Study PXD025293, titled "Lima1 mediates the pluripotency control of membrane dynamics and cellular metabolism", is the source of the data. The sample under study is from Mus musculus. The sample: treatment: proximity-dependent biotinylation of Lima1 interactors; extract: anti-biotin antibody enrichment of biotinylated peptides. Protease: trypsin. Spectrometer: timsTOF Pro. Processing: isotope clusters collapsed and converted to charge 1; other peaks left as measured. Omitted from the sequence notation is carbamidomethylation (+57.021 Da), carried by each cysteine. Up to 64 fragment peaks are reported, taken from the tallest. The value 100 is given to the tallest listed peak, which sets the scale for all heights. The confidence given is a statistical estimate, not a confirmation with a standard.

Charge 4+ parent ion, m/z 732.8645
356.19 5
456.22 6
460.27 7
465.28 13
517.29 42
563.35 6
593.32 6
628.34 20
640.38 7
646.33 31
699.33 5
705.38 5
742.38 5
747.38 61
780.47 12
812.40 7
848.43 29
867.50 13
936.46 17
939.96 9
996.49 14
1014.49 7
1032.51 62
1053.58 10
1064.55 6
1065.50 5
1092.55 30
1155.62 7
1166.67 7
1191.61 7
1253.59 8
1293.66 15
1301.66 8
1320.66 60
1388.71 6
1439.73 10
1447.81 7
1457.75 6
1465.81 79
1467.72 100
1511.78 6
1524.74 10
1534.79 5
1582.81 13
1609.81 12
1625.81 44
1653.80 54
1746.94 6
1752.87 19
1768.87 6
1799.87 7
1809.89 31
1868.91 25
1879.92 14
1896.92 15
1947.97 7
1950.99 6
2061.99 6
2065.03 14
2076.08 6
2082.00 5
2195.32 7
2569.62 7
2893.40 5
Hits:
  LTLHYPTEHVEFWVGSPSTTEGWVR [very strong, 99%]
PTMs: none; Formula: C136H194N34O39; Calculated mass: 2927.4242 Da; Mass error: +1.6 ppm; Share of listed intensity explained: 60%; Protein: Basal cell adhesion molecule (Bcam, Q9R069)
Identified fragments: 1467.72 is b12 | 1032.51 is y9 | 747.38 is y6 | 1320.66 is b11 | 1653.80 is b13 | 1625.81 is a13 | 517.29 is y4 | 1809.89 is b15 | 646.33 is y5 | 1092.55 is b9 | 848.43 is y7 | 628.34 is b5 | 1752.87 is b14 | 1896.92 is b16 | 465.28 is b4 | 1439.73 is a12 | 939.96 is b16-H2O++ | 460.27 is y3 | 1014.49 is y9-H2O | 1191.61 is b10 | 1064.55 is a9